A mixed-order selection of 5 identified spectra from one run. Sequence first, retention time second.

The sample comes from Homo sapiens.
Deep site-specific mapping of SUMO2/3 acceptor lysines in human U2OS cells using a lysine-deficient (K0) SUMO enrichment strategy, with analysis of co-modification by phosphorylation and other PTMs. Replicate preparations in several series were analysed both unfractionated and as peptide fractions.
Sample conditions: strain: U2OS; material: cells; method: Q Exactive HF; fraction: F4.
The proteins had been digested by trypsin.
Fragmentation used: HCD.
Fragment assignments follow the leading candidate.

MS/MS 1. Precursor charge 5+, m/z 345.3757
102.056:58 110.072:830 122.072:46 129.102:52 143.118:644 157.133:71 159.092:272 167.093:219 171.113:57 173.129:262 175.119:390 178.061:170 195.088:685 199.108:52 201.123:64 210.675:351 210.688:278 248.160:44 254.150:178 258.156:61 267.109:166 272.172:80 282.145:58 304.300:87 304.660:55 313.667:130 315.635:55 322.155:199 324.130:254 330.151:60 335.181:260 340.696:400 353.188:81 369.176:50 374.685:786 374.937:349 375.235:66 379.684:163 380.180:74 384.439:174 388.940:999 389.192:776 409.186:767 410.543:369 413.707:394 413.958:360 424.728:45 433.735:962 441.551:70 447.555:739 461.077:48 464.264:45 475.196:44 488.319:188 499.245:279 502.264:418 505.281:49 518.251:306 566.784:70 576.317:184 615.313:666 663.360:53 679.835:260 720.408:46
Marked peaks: y1 +R = 175.119 | y5++ = 340.696 | y6++ +W = 433.735 | y7++ +H = 502.264 | y7+++ = 335.181 | y8++ +E = 566.784 | y9++ +P = 615.313 | y9+++ = 410.543 | y10++ +E = 679.835 | y11+++ +H = 499.245 | y12+++ +G = 518.251 | b2 +AV = 171.113 | y5-NH3 = 663.360 | y6-H2O++ = 424.728 | a2 = 143.118 | internal-GHE = 324.130 | imm(E) = 102.056 | imm(H) = 110.072 | imm(W) = 159.092
Likeliest peptide: AVGHEPEHWSVYRR, high
Elution time: 22.7 minutes

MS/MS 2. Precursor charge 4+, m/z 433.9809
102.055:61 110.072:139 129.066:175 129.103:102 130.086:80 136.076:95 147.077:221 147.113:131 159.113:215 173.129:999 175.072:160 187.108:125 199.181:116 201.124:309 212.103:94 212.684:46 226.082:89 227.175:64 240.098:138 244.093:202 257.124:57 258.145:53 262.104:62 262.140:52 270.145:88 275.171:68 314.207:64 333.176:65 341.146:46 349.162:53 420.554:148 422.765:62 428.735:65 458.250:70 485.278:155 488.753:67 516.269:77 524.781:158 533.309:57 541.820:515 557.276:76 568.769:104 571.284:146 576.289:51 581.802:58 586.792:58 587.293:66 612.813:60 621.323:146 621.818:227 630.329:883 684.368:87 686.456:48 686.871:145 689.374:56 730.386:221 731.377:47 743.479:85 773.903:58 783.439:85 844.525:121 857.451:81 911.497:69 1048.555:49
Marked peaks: y1 +K = 147.113 | y2 +D = 262.140 | y3 +A = 333.176 | y5 +HT = 571.284 | y6 +I = 684.368 | y7 +V = 783.439 | y8 +Q = 911.497 | y9 +H = 1048.555 | y9++ = 524.781 | y10++ +N = 581.802 | y11++ +P = 630.329 | y11+++ = 420.554 | y12++ +L = 686.871 | y12+++ = 458.250 | y13++ +S = 730.386 | y14++ +S = 773.903 | y14+++ = 516.269 | b2 +VS = 187.108 | y1-H2O = 129.103 | y1-NH3 = 130.086 | y11-H2O++ = 621.323 | y11-NH3++ = 621.818 | a2 = 159.113 | internal-SS-CO = 147.077 | internal-SL-CO = 173.129 | internal-SS = 175.072 | internal-SL = 201.124 | internal-PN = 212.103 | internal-SSS-H2O = 244.093 | internal-SSS = 262.104 | internal-PNH = 349.162 | internal-PNHQV = 576.289 | internal-PNHQVI = 689.374 | imm(H) = 110.072
Likeliest peptide: VSSSLPNHQVIHTADK, high
Elution time: 21.4 minutes

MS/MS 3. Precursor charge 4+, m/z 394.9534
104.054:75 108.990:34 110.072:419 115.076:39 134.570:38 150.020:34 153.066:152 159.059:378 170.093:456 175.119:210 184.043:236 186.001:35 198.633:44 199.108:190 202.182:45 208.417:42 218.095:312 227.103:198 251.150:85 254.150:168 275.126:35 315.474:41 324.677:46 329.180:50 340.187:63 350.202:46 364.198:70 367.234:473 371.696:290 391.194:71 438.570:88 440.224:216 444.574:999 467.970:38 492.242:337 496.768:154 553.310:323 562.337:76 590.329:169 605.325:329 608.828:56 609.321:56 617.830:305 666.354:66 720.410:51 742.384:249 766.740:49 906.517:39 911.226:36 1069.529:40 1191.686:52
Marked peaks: y1 +R = 175.119 | y3 +TD = 391.194 | y4 +T = 492.242 | y5 +L = 605.325 | y6 +H = 742.384 | y6++ = 371.696 | y7++ +H = 440.224 | y8++ +L = 496.768 | y9++ +I = 553.310 | y10++ +E = 617.830 | y11++ +P = 666.354 | y11+++ = 444.574 | y10-H2O++ = 608.828 | y10-NH3++ = 609.321 | a2 = 218.095 | internal-PE-CO = 199.108 | internal-PE = 227.103 | internal-LH = 251.150 | internal-HH = 275.126 | internal-PEI = 340.187 | internal-PEILH = 590.329 | imm(M) = 104.054 | imm(H) = 110.072
Likeliest peptide: NMPEILHHLTTDR, high
Elution time: 44.9 minutes

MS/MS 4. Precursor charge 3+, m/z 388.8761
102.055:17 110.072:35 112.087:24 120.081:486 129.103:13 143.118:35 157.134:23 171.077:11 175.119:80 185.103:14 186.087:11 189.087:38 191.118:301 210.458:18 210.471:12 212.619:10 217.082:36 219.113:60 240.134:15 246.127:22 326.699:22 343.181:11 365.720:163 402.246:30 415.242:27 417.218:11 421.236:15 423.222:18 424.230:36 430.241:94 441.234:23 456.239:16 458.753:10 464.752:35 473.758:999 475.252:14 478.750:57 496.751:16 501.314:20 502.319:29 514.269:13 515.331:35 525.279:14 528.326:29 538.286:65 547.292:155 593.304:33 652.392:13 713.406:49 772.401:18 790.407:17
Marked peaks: y1 +R = 175.119 | y6++ = 365.720 | y7++ +E = 430.241 | y8++ +S = 473.758 | y9++ +F = 547.292 | b2 +AF = 219.113 | y3-NH3 = 415.242 | y4-NH3 = 528.326 | y6-NH3 = 713.406 | y7-H2O++ = 421.236 | y8-H2O++ = 464.752 | y9-H2O++ = 538.286 | a2 = 191.118 | internal-GQ = 186.087 | internal-SE-CO = 189.087 | internal-SE = 217.082 | imm(E) = 102.055 | imm(R-NH3) = 112.087 | imm(F) = 120.081
Likeliest peptide: AFSEGQITRR, high
Elution time: 20.3 minutes

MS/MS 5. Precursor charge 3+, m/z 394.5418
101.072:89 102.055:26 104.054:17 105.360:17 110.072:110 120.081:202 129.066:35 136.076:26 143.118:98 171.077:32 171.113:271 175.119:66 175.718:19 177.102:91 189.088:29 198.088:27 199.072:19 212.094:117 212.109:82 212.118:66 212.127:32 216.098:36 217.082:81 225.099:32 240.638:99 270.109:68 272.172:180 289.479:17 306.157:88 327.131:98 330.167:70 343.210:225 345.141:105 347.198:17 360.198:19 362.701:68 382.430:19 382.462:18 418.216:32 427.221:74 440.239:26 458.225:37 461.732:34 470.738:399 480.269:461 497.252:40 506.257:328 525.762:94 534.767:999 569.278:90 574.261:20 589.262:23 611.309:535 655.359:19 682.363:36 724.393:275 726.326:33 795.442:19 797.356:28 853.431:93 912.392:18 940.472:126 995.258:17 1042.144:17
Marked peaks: y1 +R = 175.119 | y2 +P = 272.172 | y3 +A = 343.210 | y4 +H = 480.269 | y4++ = 240.638 | y5 +M = 611.309 | y5++ = 306.157 | y6 +I = 724.393 | y6++ = 362.701 | y7 +E = 853.431 | y7++ = 427.221 | y8 +S = 940.472 | y8++ = 470.738 | y9++ +A = 506.257 | y10++ +G = 534.767 | b2 +LG = 171.113 | b5 +ASE = 458.225 | y7-H2O++ = 418.216 | y8-H2O++ = 461.732 | y9-H2O++ = 497.252 | y10-H2O++ = 525.762 | a2 = 143.118 | internal-GA-CO = 101.072 | internal-GA = 129.066 | internal-SE-CO = 189.088 | internal-GAS-H2O = 198.088 | internal-SE-H2O = 199.072 | internal-GAS = 216.098 | internal-SE = 217.082 | internal-SEI = 330.167 | internal-GASE = 345.141 | imm(E) = 102.055 | imm(M) = 104.054 | imm(H) = 110.072
Likeliest peptide: LGASEIMHAPR, high
Elution time: 30.7 minutes